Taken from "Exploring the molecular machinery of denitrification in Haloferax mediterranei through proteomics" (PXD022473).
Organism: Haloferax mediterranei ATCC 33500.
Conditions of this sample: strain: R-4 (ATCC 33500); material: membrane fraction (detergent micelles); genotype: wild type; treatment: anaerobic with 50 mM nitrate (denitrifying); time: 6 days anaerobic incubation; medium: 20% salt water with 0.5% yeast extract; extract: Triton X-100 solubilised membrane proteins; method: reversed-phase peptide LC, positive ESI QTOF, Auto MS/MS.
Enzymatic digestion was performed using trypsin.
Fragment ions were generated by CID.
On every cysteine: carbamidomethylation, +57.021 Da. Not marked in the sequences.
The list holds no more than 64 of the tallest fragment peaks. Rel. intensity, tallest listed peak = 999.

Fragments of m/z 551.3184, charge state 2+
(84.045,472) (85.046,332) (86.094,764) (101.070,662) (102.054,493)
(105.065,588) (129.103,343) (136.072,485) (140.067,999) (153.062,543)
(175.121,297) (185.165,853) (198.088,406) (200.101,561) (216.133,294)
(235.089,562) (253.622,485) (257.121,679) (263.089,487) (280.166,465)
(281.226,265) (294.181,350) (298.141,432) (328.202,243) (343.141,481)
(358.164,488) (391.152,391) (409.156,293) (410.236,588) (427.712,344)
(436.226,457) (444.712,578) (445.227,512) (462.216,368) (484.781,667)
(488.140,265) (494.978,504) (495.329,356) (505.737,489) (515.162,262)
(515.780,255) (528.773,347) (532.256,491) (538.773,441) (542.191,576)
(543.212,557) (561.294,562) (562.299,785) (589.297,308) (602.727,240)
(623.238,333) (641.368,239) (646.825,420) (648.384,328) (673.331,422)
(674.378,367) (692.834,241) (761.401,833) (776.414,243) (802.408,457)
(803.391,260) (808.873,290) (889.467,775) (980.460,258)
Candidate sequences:
* LVQSIVASER (99%)
Formula: C47H84N14O16 | Error: +3.0 ppm | Backbone bonds with an ion: 5 of 9 | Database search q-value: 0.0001 | Protein match: ABC transporter permease (dppC, I3R932) | Location: 178-187 | Protein's organism: Haloferax mediterranei | Order not fixed by the main ion series: L1-V2, V6-E9
Fragment matches: {"y1": 175.121, "y5": 561.294, "y6": 674.378, "y7": 761.401, "y8": 889.467, "y8-H2O 2+": 436.226, "b4-H2O": 410.236, "a2": 185.165, "imm E-H2O": 84.045, "imm L/I": 86.094, "imm Q": 101.070, "imm E": 102.054}